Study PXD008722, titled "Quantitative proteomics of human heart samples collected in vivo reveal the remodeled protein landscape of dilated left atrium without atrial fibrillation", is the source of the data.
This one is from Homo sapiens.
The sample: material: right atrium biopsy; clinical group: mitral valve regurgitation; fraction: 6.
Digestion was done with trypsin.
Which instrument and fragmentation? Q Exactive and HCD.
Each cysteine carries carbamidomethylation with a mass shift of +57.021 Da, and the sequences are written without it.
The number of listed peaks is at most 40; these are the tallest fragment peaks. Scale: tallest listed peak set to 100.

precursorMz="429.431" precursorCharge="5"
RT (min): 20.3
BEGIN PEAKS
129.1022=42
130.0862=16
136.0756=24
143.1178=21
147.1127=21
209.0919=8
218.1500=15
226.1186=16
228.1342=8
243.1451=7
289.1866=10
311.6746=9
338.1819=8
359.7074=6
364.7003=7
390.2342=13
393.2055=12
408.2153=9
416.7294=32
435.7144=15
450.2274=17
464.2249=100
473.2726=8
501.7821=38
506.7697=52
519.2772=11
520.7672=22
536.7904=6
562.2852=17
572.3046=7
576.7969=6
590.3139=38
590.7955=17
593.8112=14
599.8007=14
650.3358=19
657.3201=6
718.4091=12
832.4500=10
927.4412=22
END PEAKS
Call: LNERHYGGLTGLNKAETAAK 99%
Modifications: none
Elemental formula: C92H151N29O30
Theoretical neutral mass: 2142.1182 Da
Share of listed intensity explained: 75%
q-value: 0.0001
Stretches of unproven order: L1-N2, E3-H5, Y6-G7
Assigned peaks:
  147.11 y1
  218.15 y2
  289.19 y3
  390.23 y4
  519.28 y5
  590.31 y6
  718.41 y7
  359.71 y7^2+
  832.45 y8
  416.73 y8^2+
  473.27 y9^2+
  501.78 y10^2+
  228.13 b2
  650.34 b5
  435.71 b7^2+
  927.44 b8
  464.22 b8^2+
  520.77 b9^2+
  599.80 b11^2+
  129.10 y1-18
  130.09 y1-17
  572.30 y6-18
  408.22 y8-17^2+
  562.29 b10-18^2+
  590.80 b11-18^2+
  243.15 int(NK)
  136.08 immonium Y